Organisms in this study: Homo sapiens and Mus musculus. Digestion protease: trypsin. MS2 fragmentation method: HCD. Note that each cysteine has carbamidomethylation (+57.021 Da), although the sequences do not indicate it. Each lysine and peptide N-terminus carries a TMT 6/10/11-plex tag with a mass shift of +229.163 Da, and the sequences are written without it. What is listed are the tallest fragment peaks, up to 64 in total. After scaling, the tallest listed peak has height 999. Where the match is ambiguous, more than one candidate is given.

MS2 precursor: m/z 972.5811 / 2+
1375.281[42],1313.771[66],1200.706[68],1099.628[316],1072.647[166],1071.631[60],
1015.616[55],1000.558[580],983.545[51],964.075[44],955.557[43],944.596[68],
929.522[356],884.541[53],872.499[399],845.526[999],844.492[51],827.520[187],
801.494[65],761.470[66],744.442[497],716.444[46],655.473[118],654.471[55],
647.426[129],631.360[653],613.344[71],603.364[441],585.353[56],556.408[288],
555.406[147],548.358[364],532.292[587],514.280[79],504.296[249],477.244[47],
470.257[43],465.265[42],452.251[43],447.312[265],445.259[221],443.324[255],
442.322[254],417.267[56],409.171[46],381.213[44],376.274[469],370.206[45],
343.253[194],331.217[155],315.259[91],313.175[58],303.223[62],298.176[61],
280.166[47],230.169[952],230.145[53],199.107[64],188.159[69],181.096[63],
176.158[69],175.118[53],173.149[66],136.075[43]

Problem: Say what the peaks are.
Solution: 376.274 y1 +K; 447.312 y2 +A; 548.358 y3 +T; 647.426 y4 +V; 845.526 y6 +PT; 944.596 y7 +V; 1072.647 y9 +GA; 1200.706 y10 +Q; 331.217 b1 +T; 445.259 b2 +N; 532.292 b3 +S; 631.360 b4 +V; 744.442 b5 +L; 872.499 b6 +Q; 929.522 b7 +G; 1000.558 b8 +A; 1099.628 b9 +V; 827.520 y6-H2O; 514.280 b3-H2O; 613.344 b4-H2O; 303.223 a1; 417.267 a2; 504.296 a3; 603.364 a4; 716.444 a5; 1071.631 a9; 181.096 internal PT-H2O; 199.107 internal PT; 280.166 internal VPT-H2O; 298.176 internal VPT; 370.206 internal LQGA; 470.257 internal PTVTA; 230.169 intact tag

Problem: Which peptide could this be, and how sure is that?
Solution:
  TNSVLQGAVPTVTAK: almost certain, 99%

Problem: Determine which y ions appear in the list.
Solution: y1, y2, y3, y4, y6, y7, y9 and y10.

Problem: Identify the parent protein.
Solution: Zinc finger MYM-type protein 4 (Zmym4, A2A791, Mus musculus), residues 905 to 919.

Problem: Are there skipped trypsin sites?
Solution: Zero missed sites.